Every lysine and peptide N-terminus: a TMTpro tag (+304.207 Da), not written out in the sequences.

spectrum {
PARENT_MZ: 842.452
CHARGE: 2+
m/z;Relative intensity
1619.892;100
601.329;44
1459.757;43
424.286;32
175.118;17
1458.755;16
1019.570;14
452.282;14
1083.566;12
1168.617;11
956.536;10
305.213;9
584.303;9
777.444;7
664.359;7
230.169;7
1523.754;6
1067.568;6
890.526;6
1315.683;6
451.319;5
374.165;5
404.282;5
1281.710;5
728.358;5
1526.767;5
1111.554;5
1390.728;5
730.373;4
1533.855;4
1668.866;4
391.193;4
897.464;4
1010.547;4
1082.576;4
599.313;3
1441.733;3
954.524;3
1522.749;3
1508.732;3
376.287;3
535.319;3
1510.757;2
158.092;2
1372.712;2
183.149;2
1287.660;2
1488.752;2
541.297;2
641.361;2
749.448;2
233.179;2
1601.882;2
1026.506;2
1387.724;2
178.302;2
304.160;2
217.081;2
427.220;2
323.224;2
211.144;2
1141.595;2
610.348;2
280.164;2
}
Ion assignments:
175.118 y1 +R
304.160 y2 +E
391.193 y3 +S
601.329 y5 +PL
730.373 y6 +E
956.536 y8 +LL
452.282 b1 +F
599.313 b2 +M[Oxidation]
728.358 b3 +E
954.524 b5 +LL
1083.566 b6 +E
158.092 y1-NH3
374.165 y3-NH3
584.303 y5-NH3
1067.568 y9-H2O
1168.617 y10-CH4SO
535.319 b2-CH4SO
664.359 b3-CH4SO
777.444 b4-CH4SO
890.526 b5-CH4SO
1019.570 b6-CH4SO
424.286 a1
427.220 int. EPLS
305.213 cleaved tag
Call: FM[Oxidation]ELLEPLSER - 99%
Calculated mass: 1682.8874 Da
Backbone bonds with an ion: 8 of 10
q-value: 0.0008
Protein: Spectrin beta chain, non-erythrocytic 1 (Sptbn1, Q62261)
Protein's organism: Mus musculus
Precursor neutral mass: 1682.889 Da
Order not shown by the fragments: P7-L8

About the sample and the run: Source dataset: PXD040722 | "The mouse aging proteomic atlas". The sample under study is from Mus musculus. Sample conditions: strain: C57BL/6J; genotype: wild type; mixed in run: ages 6, 15, 24 and 30 months. The peptides come from proteins digested with trypsin. Spectra from Orbitrap Fusion Lumos.